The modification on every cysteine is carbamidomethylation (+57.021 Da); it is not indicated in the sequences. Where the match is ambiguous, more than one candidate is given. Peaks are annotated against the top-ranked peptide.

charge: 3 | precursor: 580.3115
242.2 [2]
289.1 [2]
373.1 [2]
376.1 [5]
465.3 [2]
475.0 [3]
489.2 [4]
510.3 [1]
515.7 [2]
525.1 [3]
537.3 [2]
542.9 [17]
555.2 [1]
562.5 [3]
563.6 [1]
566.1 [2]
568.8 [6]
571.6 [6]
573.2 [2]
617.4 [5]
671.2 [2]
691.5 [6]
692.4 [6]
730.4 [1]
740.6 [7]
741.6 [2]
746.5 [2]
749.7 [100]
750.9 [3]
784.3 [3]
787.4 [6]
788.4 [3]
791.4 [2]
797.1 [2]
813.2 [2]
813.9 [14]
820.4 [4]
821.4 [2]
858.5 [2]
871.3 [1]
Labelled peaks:
* 749.7 = y13^2+
* 542.9 = y14^3+
* 813.9 = y14^2+
* 691.5 = y6
* 820.4 = y7
* 489.2 = y4
* 475.0 = y8^2+
* 573.2 = b5
* 797.1 = b14^2+
* 242.2 = b2
* 821.4 = y7 isotope
* 791.4 = b7
Top hit: IKDTDFAKETTQLTK
Confidence in the match: secure
Close rivals: nothing close
PTMs: none
Molecular formula: C76H127N19O27
Monoisotopic mass: 1737.9149 Da
Mass error: -1.3 ppm
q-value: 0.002
Source protein: Flagellin A (flaA, P0C6C3)
Position in protein: 338-352
Observed mass: 1737.913 Da

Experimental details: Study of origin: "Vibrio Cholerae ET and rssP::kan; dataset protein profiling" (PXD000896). Source organism: Vibrio cholerae. Pooled culture supernatants (20 µg protein) run on 10% Bis-Tris gel, cut into ten segments, reduced, alkylated, trypsin-digested; nanoLC-MS/MS on NanoAcquity with LTQ Orbitrap Velos, data-dependent top-15 acquisition. Experimental condition: strain: N16961 (El Tor O1); material: culture supernatant; genotype: rssP::kan (rhombosortase VC1981 insertion mutant); medium: LB broth; fraction: gel segment 10. Proteins were subjected to digestion with trypsin. Spectrometer: LTQ Orbitrap Velos. Expect fragment mass errors of up to 0.5 m/z.